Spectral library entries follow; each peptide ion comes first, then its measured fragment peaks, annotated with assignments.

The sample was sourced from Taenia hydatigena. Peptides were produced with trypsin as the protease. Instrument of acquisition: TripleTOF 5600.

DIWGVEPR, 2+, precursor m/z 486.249
130.066,2;132.082,3;141.102,1;156.104,2;159.093,23 W immonium;170.061,5;175.119,2 y(1);183.112,1;
187.086,1;199.085,1;201.124,40 a(2);227.081,4;229.119,11 b(2);244.108,4 internal WG;255.145,8 y(2)-17;272.172,40 y(2);
298.155,2;315.175,1;326.151,2;343.174,2 internal WGV;366.175,2;370.174,1;383.202,2 y(3)-18;401.214,11 y(3);
415.194,4 b(3);427.197,3;455.189,2;472.218,9 b(4);500.282,14 y(4);543.285,1;557.303,88 y(5);571.287,3 b(5);
612.309,2;627.286,1;698.437,2;726.352,2;726.358,25 y(6)-17;743.380,100;743.383,23 y(6);971.493,7 p
Conf.: 0.99